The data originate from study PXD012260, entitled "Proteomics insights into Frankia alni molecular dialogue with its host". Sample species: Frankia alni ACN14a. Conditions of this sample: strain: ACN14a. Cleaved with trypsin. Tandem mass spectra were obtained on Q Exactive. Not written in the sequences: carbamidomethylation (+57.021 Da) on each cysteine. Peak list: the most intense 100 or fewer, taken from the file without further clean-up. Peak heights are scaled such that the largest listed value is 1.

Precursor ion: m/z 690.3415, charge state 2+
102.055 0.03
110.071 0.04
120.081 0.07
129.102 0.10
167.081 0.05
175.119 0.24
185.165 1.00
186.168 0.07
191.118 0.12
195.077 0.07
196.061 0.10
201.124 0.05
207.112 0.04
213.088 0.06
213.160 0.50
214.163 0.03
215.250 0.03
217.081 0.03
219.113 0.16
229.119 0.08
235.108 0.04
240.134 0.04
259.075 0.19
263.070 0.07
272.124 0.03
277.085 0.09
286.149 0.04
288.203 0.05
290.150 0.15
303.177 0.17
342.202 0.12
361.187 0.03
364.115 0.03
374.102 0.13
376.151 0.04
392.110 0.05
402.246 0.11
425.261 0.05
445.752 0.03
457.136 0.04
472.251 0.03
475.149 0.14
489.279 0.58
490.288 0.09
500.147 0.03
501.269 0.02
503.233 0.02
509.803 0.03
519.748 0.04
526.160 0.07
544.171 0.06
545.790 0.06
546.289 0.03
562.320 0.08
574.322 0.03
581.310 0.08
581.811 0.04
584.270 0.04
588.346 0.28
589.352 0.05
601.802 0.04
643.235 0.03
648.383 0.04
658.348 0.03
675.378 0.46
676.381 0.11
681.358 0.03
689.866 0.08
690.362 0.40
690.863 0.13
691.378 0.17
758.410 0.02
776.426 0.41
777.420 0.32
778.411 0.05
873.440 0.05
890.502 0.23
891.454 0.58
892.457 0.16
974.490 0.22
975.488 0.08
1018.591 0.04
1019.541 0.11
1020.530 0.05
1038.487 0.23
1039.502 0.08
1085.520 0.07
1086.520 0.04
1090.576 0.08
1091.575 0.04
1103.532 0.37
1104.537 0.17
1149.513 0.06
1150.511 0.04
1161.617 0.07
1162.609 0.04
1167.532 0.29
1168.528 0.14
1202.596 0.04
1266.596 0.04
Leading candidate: IVEM(ox)DTSVSVQR
ID confidence: 90%
PTMs: oxidation on M4
Chemical formula: C56H98N16O22S
Calculated mass: 1378.6762 Da
Mass error: -5.6 ppm
Matched intensity: 64%
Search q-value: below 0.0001
Precursor neutral mass: 1378.668 Da
Residues the ladder does not order: none
Peak labels:
m/z 175.119: y1
m/z 303.177: y2
m/z 402.246: y3
m/z 489.279: y4
m/z 588.346: y5
m/z 675.378: y6
m/z 776.426: y7
m/z 891.454: y8
m/z 1038.487: y9
m/z 519.748: y9^2
m/z 1167.532: y10
m/z 584.270: y10^2
m/z 1266.596: y11
m/z 213.160: b2
m/z 342.202: b3
m/z 286.149: y2-NH3
m/z 472.251: y4-NH3
m/z 658.348: y6-NH3
m/z 758.410: y7-H2O
m/z 873.440: y8-H2O
m/z 974.490: y9-CH4SO
m/z 1103.532: y10-CH4SO
m/z 1149.513: y10-H2O
m/z 1202.596: y11-CH4SO
m/z 185.165: a2
m/z 201.124: internal-VE-CO
m/z 217.081: internal-DT
m/z 229.119: internal-VE
m/z 259.075: internal-EM(ox)-H2O
m/z 263.070: internal-M(ox)D
m/z 277.085: internal-EM(ox)
m/z 364.115: internal-M(ox)DT
m/z 374.102: internal-EM(ox)D-H2O
m/z 376.151: internal-VEM(ox)
m/z 392.110: internal-EM(ox)D
m/z 102.055: imm. E
m/z 186.168: a2 isotope
m/z 214.163: b2 isotope
m/z 589.352: y5 isotope
m/z 676.381: y6 isotope
m/z 892.457: y8 isotope
m/z 975.488: y9-CH4SO isotope
m/z 1104.537: y10-CH4SO isotope
m/z 1150.511: y10-H2O isotope
m/z 1168.528: y10 isotope
Probably co-isolated: AFAAELSQHHIR/2 at m/z 690.36, with b2 219.113, y2 288.203, b3 290.150, b4 361.187, y3 425.261, y4 562.320, y8 1019.541, y9 1090.576, y10 1161.617